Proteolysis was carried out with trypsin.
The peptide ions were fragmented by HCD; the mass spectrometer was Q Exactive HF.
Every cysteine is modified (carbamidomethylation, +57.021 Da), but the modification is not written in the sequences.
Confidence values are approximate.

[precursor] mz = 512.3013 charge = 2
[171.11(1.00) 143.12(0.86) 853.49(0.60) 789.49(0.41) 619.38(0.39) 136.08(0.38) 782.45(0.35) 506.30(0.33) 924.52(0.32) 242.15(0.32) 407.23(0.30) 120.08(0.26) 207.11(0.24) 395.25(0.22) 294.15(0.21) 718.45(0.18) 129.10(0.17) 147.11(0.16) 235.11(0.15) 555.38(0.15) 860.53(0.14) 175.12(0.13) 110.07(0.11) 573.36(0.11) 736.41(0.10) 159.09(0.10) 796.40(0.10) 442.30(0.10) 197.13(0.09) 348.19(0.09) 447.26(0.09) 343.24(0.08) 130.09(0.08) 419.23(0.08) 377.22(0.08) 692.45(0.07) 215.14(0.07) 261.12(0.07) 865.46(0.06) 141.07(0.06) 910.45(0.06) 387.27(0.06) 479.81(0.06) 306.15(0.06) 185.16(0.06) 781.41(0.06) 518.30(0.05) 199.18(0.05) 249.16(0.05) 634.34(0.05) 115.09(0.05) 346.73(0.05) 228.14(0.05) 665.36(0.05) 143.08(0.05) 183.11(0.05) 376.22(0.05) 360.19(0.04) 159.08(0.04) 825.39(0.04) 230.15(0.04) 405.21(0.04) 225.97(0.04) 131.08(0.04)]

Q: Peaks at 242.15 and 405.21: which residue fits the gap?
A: A difference of 163.06 is observed; it matches tyrosine (Y), residue mass 163.06.

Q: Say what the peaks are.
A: 147.11 [y1 +K], 294.15 [y2 +M[Oxidation]], 407.23 [y3 +L], 506.30 [y4 +V], 619.38 [y5 +L], 782.45 [y6 +Y], 853.49 [y7 +A], 924.52 [y8 +A], 171.11 [b2 +VA], 242.15 [b3 +A], 405.21 [b4 +Y], 518.30 [b5 +L], 129.10 [y1-H2O], 130.09 [y1-NH3], 230.15 [y2-CH4SO], 343.24 [y3-CH4SO], 442.30 [y4-CH4SO], 718.45 [y6-CH4SO], 789.49 [y7-CH4SO], 860.53 [y8-CH4SO], 143.12 [a2], 377.22 [a4], 115.09 [int(AA-CO)], 143.08 [int(AA)], 207.11 [int(AY-CO)], 235.11 [int(AY)], 261.12 [int(LM[Oxidation])], 306.15 [int(AAY)], 348.19 [int(AYL)], 360.19 [int(VLM[Oxidation])], 376.22 [int(YLV)], 419.23 [int(AAYL)], 447.26 [int(AYLV)], 136.08 [immonium Y]

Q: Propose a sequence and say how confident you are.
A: VAAYLVLM[Oxidation]K (prob. 99%)

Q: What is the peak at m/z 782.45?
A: You are looking at y6 at m/z 782.45, which corresponds to the last 6 residues (YLVLMK), charge 1+.

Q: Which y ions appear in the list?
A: y1, y2, y3, y4, y5, y6, y7 and y8.